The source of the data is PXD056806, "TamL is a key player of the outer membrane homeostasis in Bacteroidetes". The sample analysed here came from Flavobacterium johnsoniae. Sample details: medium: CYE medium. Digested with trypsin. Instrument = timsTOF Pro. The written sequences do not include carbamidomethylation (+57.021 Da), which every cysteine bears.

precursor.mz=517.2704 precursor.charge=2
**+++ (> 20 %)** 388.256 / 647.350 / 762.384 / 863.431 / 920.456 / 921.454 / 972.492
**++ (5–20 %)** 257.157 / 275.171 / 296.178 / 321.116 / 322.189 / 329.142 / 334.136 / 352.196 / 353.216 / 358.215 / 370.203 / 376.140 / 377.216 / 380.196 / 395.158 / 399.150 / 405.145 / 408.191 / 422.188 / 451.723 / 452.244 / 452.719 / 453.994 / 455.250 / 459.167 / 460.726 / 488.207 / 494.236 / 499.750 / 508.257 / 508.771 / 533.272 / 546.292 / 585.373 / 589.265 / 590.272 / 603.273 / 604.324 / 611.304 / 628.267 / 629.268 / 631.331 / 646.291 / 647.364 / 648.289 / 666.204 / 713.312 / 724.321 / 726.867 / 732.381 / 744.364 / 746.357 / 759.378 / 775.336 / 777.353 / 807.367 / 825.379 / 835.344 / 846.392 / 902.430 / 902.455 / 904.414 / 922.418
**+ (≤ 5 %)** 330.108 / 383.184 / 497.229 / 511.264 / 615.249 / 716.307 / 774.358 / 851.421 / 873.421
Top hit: LGTDMQIQK
Match probability: 99%
Mods: none
Chemical formula: C43H76N12O15S
Precursor mass error: -1.1 ppm
Cleavages seen: 6 of 8
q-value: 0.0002
Residues the ladder does not order: M5-Q6, Q8-K9
Peak annotations: 275.171 (y2), 388.256 (y3), 405.145 (int GTDM), 451.723 (y8-H2O++), 460.726 (y8++), 508.257 (prec-H2O++), 628.267 (b6-H2O), 629.268 (b6-NH3), 646.291 (b6), 647.350 (y5), 744.364 (y6-H2O), 759.378 (b7), 762.384 (y6), 846.392 (y7-NH3), 863.431 (y7), 902.430 (y8-H2O), 920.456 (y8)